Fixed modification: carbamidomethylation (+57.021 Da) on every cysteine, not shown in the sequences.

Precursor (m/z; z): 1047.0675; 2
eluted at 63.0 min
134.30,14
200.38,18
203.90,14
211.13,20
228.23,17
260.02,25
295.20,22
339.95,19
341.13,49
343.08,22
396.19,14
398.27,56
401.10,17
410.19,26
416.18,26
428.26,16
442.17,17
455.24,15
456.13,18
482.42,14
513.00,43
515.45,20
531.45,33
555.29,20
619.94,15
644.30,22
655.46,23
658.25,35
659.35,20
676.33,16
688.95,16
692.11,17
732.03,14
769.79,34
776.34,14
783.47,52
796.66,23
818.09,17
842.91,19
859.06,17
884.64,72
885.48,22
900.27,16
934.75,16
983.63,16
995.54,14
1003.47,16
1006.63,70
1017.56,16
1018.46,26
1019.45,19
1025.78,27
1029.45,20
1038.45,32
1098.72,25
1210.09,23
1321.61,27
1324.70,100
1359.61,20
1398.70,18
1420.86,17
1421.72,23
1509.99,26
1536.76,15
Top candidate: VKQVEANPETLPEFLGPPK 99%
Calculated monoisotopic mass: 2092.1205 Da; Intensity explained: 39%; Bonds covered: 10 of 18; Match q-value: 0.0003; Measured neutral mass: 2092.120 Da; Residues whose order the peaks leave open: V1-K2, Q3-V4, P8-E9, T10-L11, P12-E13, F14-L15, P17-K19
Fragment ions: 200.38 [a2] | 211.13 [b2-NH3] | 228.23 [b2] | 341.13 [y3] | 398.27 [y4] | 455.24 [b4] | 655.46 [b6] | 658.25 [y6] | 659.35 [y6 isotope] | 769.79 [b7] | 884.64 [y8] | 885.48 [y8 isotope] | 995.54 [b9] | 1038.45 [precursor-H2O++] | 1098.72 [y10] | 1324.70 [y12] | 1420.86 [y13-H2O] | 1421.72 [y13-NH3] | 1509.99 [y14]

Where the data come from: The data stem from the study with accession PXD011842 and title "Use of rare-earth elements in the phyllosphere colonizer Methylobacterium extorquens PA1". The biological source of the sample is Methylorubrum extorquens PA1. The sample: strain: PA1; material: bacterial cells. Digestion of the proteins employed trypsin. Instrument used: Orbitrap Fusion. Fragmentation used: HCD. Expect fragment mass errors of up to 0.5 m/z.